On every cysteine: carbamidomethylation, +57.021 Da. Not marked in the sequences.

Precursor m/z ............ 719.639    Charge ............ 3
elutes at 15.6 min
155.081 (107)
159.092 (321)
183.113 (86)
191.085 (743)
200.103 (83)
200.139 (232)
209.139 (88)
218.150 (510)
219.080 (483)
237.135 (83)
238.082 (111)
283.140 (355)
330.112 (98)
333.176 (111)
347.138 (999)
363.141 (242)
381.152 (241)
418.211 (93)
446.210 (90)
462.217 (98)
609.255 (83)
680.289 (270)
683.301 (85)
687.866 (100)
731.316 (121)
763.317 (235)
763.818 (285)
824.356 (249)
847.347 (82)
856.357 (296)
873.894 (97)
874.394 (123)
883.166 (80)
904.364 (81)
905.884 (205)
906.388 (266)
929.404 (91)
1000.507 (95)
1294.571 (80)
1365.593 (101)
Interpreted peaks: y2 +AK = 218.150, y3 +D = 333.176, y4 +E = 462.217, y5 +M[Oxidation] = 609.255, y6 +A = 680.289, y12 = 1365.593, y12++ = 683.301, y13++ +C = 763.317, y14++ +W = 856.357, y15++ +V = 905.884, b2 +M[Oxidation]A = 219.080, b3 +Q = 347.138, b4 +V = 446.210, y2-H2O = 200.139, y9-CH4SO = 1000.507, y13-CH4SO++ = 731.316, y14-CH4SO++ = 824.356, y14-H2O++ = 847.347, y15-CH4SO++ = 873.894, b2-CH4SO = 155.081, b3-CH4SO = 283.140, b3-NH3 = 330.112, b15-NH3++ = 904.364, a2 = 191.085, a4 = 418.211, int. AQ = 200.103, Imm-W = 159.092, y13++ iso1 = 763.818, y15-CH4SO++ iso1 = 874.394, y15++ iso1 = 906.388
Potential peptides:
1. M[Oxidation]AQVWCADDKQQAM[Oxidation]EDAK - near certain, 99%
PTMs: oxidation on M1 and oxidation on M14
Elemental formula: C87H137N25O33S3
Matched intensity: 85%
Bonds covered: 10 of 17
Source protein: Thiol:disulfide interchange protein (dsbC, B6EMW9)
Protein positions: 181-198
Species: Aliivibrio salmonicida
Measured neutral mass: 2155.895 Da

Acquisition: Species sampled: Aliivibrio salmonicida LFI1238. Recorded for this sample: strain: LFI1238; medium: minimal medium with 1% beta-chitin as sole carbon source; time: mid-exponential phase. Peptides were produced with trypsin as the protease. Acquisition details: instrument Q Exactive, fragmentation HCD.